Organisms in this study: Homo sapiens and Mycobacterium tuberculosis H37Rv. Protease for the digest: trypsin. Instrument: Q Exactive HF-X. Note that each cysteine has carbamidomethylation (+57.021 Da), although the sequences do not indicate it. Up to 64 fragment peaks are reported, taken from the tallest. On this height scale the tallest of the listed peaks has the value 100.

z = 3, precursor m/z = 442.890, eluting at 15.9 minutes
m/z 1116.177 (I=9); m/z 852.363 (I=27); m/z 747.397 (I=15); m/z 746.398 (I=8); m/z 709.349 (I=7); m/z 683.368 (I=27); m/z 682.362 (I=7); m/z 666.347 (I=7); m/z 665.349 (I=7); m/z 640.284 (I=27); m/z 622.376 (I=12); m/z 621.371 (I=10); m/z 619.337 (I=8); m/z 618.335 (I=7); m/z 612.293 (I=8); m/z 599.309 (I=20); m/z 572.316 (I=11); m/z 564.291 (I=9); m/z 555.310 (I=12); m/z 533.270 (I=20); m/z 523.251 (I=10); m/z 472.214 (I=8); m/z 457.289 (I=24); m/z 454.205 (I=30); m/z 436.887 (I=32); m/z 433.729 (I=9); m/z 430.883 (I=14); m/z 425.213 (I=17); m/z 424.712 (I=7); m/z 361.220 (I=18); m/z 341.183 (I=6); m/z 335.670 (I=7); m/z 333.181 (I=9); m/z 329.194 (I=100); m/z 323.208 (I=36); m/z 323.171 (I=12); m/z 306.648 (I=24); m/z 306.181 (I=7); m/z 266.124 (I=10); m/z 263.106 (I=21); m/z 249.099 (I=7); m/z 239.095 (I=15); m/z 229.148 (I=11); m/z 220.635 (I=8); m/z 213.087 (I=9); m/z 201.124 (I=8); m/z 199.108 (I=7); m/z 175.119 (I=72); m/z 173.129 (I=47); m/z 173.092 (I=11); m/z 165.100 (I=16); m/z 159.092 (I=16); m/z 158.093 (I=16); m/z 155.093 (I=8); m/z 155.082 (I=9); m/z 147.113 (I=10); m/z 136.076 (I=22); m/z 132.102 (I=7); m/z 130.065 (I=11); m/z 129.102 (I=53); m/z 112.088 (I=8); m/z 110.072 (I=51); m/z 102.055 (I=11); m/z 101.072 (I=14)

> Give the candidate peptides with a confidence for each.
EADRWPDKPGR
Match confidence: 99%

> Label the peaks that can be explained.
a1 = 102.055; imm. R-NH3 = 112.088; y1-NH3 = 158.093; imm. W = 159.092; y3²⁺ = 165.100; a2 = 173.092; y1 = 175.119; y4-NH3²⁺ = 220.635; y4²⁺ = 229.148; y3 = 329.194; internal-PDK = 341.183; p-H2O³⁺ = 436.887; b4-H2O = 454.205; y4 = 457.289; b4 = 472.214; y5 = 572.316; y10²⁺ = 599.309; b5-H2O = 640.284; b7-H2O = 852.363

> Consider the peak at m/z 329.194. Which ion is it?
The peak at m/z 329.194 is assigned to y3, which represents the last 3 residues (PGR), charge 1+.

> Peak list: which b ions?
b4.